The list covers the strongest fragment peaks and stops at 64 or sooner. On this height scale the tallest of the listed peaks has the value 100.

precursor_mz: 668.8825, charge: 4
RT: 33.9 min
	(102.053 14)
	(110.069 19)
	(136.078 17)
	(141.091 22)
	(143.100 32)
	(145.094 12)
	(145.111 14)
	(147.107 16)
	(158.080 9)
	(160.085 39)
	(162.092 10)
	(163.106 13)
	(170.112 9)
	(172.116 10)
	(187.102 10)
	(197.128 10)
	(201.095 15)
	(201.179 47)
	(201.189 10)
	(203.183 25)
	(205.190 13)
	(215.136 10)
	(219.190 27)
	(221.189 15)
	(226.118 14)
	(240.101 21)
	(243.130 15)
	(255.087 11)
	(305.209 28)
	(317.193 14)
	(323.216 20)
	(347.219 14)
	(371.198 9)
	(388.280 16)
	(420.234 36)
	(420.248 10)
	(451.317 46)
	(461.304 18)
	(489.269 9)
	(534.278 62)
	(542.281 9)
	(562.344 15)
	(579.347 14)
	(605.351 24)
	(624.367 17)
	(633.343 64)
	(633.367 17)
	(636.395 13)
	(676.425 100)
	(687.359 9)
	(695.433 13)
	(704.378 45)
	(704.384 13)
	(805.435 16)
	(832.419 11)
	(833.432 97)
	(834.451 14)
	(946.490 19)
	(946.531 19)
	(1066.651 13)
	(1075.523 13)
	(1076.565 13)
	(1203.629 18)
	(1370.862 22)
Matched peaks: 451.317 is y_1 +K[iTRAQ8plex] | 676.425 is y_3 +PQ | 636.395 is y_5++ +YK[iTRAQ8plex] | 1370.862 is y_6 +V | 420.234 is b_1 +[iTRAQ8plex]-D | 534.278 is b_2 +N | 633.343 is b_3 +V | 704.384 is b_4 +A | 833.432 is b_5 +E | 946.531 is b_6 +L | 1203.629 is b_8 +EQ | 562.344 is y_2-NH3 | 687.359 is b_4-NH3 | 605.351 is a_3 | 805.435 is a_5 | 215.136 is int. EL-CO | 226.118 is int. PQ | 243.130 is int. EL | 695.433 is int. VYK[iTRAQ8plex] | 102.053 is imm(E) | 136.078 is imm(Y) | 305.209 is tag ion
Putative peptide: [iTRAQ8plex]-DNVAELEQVVYK[iTRAQ8plex]PQK[iTRAQ8plex] - confident, 99%
Calculated mass: 2671.5313 Da
Precursor error: -11.4 ppm
Bonds covered: 11 of 14
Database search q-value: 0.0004
Protein: Antiviral innate immune response receptor RIG-I (Rigi, Q6Q899)
Species: Mus musculus
Observed mass: 2671.501 Da
Residues whose order the peaks leave open: E7-Q8, Y11-K12, P13-Q14

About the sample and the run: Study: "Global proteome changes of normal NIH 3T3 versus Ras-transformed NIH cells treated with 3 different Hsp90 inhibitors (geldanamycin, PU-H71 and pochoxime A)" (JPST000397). The sample was prepared from Mus musculus. Recorded for this sample: material: cultured fibroblast cells; time: 24 h treatment; medium: DMEM with 10% fetal bovine serum; mixed in run: normal NIH-3T3 and Ras-transformed NIH-3T3 cells treated with vehicle (DMSO), geldanamycin, PU-H71 or pochoxime A. The sample was digested using trypsin. For these measurements the instrument was TripleTOF 5600.